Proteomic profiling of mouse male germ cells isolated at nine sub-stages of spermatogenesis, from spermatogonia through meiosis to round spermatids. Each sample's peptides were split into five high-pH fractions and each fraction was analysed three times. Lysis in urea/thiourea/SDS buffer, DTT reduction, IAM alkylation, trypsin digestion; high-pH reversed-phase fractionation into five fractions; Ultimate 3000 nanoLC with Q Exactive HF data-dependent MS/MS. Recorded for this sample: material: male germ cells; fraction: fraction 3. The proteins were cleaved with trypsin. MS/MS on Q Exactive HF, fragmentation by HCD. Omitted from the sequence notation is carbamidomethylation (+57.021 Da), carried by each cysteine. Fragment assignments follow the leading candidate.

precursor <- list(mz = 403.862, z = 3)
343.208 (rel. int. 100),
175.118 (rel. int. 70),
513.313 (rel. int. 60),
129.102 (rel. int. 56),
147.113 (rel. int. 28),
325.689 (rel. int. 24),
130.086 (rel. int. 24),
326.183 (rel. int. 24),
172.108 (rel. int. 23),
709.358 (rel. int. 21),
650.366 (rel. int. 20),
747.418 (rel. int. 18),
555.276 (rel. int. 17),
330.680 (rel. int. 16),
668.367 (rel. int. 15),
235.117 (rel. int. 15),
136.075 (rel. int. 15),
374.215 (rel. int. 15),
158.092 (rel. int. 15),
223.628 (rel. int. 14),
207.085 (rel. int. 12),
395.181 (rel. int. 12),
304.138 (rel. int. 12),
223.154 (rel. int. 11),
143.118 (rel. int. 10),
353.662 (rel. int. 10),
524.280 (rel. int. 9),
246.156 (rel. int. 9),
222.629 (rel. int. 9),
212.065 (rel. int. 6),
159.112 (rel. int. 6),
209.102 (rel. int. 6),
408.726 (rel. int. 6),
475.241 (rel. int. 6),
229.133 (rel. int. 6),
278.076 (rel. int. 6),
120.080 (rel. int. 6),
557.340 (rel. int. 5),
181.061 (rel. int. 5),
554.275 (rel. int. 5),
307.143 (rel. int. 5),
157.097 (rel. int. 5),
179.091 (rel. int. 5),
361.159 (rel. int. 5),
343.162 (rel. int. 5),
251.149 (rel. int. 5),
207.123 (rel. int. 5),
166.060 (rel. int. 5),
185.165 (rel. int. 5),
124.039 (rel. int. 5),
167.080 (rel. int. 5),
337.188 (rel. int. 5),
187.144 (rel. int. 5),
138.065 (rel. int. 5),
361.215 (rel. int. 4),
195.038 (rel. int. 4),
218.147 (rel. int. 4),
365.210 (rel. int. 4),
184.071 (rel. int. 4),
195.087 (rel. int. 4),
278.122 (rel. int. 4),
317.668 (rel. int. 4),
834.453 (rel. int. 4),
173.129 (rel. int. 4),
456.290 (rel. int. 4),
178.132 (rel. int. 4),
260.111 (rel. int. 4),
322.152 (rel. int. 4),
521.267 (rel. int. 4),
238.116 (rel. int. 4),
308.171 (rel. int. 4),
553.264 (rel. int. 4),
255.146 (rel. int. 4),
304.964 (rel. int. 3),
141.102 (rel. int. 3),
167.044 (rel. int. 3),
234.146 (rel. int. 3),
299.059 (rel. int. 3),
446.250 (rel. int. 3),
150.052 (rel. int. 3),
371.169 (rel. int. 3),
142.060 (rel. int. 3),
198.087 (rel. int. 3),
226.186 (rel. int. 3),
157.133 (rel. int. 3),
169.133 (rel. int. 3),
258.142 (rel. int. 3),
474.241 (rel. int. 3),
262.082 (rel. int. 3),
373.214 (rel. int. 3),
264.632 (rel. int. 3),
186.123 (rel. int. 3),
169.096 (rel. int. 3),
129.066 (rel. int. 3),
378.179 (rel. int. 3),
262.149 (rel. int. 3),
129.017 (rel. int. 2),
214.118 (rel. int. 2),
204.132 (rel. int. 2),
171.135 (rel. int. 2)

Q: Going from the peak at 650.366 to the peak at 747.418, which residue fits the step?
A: The residue matching the gap of 97.052 is proline (P), residue mass 97.053.

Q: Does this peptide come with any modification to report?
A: Yes. The peptide carries the following: oxidation on M3.

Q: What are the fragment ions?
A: 175.118: y1 +R, 246.156: y2 +A, 343.208: y3 +P, 172.108: y3²⁺, 456.290: y4 +I, 513.313: y5 +G, 650.366: y6 +H, 325.689: y6²⁺, 747.418: y7 +P, 374.215: y7²⁺, 834.453: y8 +S, 158.092: y1-NH3, 229.133: y2-NH3, 326.183: y3-NH3, 408.726: y8-H2O²⁺, 212.065: b2-NH3, 141.102: internal PA-CO, 169.096: internal PA, 195.087: internal HG, 207.123: internal PH-CO, 235.117: internal PH, 262.082: internal NM(ox), 304.138: internal SPH-H2O, 308.171: internal HGI, 322.152: internal SPH

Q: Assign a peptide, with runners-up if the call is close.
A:
1. NNM(ox)SPHGIPAR, 0.99